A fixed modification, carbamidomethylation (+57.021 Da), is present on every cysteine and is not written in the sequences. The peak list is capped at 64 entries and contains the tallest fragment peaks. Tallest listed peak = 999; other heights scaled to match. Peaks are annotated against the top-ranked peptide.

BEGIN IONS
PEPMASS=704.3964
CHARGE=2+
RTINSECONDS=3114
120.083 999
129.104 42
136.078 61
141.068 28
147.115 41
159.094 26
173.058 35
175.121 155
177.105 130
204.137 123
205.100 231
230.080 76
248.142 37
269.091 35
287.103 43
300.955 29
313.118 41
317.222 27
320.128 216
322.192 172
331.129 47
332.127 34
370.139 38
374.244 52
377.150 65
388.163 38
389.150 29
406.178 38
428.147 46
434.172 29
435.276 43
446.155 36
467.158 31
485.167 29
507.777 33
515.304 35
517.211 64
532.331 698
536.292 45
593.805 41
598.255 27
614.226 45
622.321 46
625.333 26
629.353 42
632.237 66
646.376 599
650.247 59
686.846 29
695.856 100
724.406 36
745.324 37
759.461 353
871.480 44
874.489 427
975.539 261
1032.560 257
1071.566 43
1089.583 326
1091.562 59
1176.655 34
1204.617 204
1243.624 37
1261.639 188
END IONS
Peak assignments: y1 +K 147.115 | y2 +G 204.137 | y3 +L 317.222 | y4 +G 374.244 | b5 625.333 | b6 +V 724.406 | b7 +F 871.480 | b9 +YG 1091.562 | y1-H2O 129.104 | Imm-F 120.083 | Imm-Y 136.078
Best match: REPLEVFYGLGK - 0.99
PTMs: none
Monoisotopic mass: 1406.7558 Da
Error: +15.9 ppm
Share of listed intensity explained: 21%
Backbone bonds with an ion: 7 of 11
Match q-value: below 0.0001
Precursor neutral mass: 1406.778 Da
Order taken from the database: R1-E5
Another precursor seems to contribute: FGDGGTDINPIFR/2 at m/z 704.86, with y1 175.121 | b2 205.100 | b3 320.128 | y2 322.192 | b4 377.150 | b5 434.172 | y3 435.276 | y4 532.331 | y5 646.376 | b7 650.247 | y6 759.461 | y7 874.489 | y8 975.539 | y9 1032.560 | y10 1089.583 | y12 1261.639

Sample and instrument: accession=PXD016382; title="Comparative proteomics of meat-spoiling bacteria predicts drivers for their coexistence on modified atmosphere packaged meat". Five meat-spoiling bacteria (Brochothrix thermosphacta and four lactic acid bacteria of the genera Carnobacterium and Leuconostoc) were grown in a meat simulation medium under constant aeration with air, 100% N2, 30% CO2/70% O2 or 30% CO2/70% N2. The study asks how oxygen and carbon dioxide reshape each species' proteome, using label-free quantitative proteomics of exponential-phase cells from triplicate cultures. Sample details: material: bacterial cells; medium: meat simulation medium; time: exponential growth phase. The proteins had been digested by trypsin. Instrument used: Q Exactive HF-X. Fragmentation used: HCD.